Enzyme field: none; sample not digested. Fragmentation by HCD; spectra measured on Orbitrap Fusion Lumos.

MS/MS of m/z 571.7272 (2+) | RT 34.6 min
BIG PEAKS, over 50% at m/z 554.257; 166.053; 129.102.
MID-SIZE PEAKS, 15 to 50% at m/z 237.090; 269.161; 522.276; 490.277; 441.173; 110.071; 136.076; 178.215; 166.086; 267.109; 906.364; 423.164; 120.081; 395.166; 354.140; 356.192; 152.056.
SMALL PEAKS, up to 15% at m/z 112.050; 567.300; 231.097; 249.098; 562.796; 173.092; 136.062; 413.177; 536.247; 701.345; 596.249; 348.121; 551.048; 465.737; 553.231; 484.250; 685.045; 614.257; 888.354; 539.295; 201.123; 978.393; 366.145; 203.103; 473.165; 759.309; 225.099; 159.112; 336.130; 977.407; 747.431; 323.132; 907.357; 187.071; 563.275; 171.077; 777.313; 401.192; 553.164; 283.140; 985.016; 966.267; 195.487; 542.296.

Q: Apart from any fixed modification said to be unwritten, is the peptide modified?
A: Yes. Reportable: oxidation on M9.

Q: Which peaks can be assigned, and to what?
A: 166.053 is y(1)+; 237.090 is y(2)+; 110.071 is imm(H); 136.076 is imm(Y); 267.109 is b(2)+; 906.364 is b(7)+; 354.140 is b(3)+; 249.098 is b(2)-H2O+; 173.092 is y(2)-CH4SO+; 596.249 is b(5)-H2O+; 348.121 is y(3)-H2O+; 553.231 is PYYE internal; 614.257 is b(5)+; 888.354 is b(7)-H2O+; 759.309 is b(6)-H2O+; 336.130 is b(3)-H2O+; 977.407 is b(8)+; 777.313 is b(6)+

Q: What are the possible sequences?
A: {"EHSPYYEAM[Oxidation]": "very high, 99%"}

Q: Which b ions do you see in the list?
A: b2, b3, b5, b6, b7 and b8.